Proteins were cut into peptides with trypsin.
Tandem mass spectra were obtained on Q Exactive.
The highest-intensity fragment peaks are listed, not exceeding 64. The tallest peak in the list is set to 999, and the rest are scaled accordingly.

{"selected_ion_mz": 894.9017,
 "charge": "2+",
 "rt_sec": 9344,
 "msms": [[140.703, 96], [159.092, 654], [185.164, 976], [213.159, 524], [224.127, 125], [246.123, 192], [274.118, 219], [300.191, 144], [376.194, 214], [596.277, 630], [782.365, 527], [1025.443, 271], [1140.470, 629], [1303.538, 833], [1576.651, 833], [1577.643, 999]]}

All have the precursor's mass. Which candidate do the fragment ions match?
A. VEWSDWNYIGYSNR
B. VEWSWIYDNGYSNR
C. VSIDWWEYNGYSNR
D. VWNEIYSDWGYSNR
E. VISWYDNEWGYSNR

Choice E, VISWYDNEWGYSNR. Matches (b and y ions) = 2 for A, 2 for B, 3 for C, 3 for D and 9 for E.

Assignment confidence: confident
Labelled peaks:
imm. W: 159.092
a2: 185.164
b2: 213.159
int SW-CO: 246.123
int SW: 274.118
b3: 300.191
y3: 376.194
y5: 596.277
y6: 782.365
y8: 1025.443
y9: 1140.470
y10: 1303.538
y12: 1576.651
y12 isotope: 1577.643